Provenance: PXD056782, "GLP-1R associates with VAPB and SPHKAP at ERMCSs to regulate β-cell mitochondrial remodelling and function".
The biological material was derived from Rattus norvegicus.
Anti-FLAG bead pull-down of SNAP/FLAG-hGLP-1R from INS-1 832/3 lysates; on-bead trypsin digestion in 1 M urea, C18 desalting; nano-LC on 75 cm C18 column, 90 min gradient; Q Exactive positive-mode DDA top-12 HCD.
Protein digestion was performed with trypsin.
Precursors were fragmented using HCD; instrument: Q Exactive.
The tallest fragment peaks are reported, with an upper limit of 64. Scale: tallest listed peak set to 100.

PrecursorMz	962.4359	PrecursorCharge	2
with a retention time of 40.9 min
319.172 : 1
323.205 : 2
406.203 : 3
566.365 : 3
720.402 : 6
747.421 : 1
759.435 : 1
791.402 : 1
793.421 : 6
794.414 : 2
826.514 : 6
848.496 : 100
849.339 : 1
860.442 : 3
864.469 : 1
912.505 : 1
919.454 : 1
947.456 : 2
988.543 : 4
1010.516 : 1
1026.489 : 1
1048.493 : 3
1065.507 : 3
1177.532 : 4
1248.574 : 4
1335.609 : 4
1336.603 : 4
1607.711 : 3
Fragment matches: 1336.603 -> y13 M+1, 1335.609 -> y13, 1177.532 -> y11, 1248.574 -> y12, 1048.493 -> y10, 406.203 -> y4, 1607.711 -> y16, 919.454 -> y9, 791.402 -> y8, 319.172 -> y3
Assignment: GSTAGSQSAEEQNSALSGSR
Probability correct: 90%
Modifications: none
Elemental formula: C73H122N26O35
Theoretical neutral mass: 1922.8566 Da
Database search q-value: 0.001
Neutral mass: 1922.857 Da